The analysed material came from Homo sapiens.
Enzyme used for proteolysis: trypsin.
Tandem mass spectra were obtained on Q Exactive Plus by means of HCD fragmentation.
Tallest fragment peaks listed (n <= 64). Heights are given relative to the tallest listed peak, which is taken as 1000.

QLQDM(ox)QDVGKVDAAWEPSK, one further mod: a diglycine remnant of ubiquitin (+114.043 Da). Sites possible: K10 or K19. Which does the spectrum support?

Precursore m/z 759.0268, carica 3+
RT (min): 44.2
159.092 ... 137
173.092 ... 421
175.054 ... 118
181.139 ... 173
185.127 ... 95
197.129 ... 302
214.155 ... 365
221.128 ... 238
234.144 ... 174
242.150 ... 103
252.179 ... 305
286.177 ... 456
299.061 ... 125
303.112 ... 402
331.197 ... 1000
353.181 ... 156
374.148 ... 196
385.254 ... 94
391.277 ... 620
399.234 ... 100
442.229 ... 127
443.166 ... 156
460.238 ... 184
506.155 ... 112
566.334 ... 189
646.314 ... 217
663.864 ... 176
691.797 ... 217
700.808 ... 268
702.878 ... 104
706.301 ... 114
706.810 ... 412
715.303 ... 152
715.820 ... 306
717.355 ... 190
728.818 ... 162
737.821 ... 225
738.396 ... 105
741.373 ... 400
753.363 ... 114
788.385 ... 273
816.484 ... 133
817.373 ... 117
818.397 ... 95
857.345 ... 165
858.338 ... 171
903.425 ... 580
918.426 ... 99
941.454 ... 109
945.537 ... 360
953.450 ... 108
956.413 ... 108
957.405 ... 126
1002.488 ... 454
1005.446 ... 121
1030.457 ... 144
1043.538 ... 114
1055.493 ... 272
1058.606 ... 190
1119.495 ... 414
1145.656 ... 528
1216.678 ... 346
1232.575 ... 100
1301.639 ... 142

Localization to K10 is in line with y3 at 331.197, y8 at 903.425 and y9 at 1002.488; localization to K19 is not. The peptide is QLQDM(ox)QDVGK(gg)VDAAWEPSK, with the modification on K10.

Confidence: 99%
Marked peaks: 159.092 = imm W, 214.155 = a2, 234.144 = y2, 242.150 = b2, 331.197 = y3, 353.181 = b3-NH3, 399.234 = int. VGK(gg), 442.229 = y4-H2O, 460.238 = y4, 506.155 = int. DM(ox)QD, 646.314 = y5, 717.355 = y6, 753.363 = parent-NH3^3, 788.385 = y7, 857.345 = b7-H2O, 858.338 = b7-NH3, 903.425 = y8, 953.450 = y16^2, 956.413 = b8-H2O, 957.405 = b8-NH3, 1002.488 = y9, 1301.639 = y11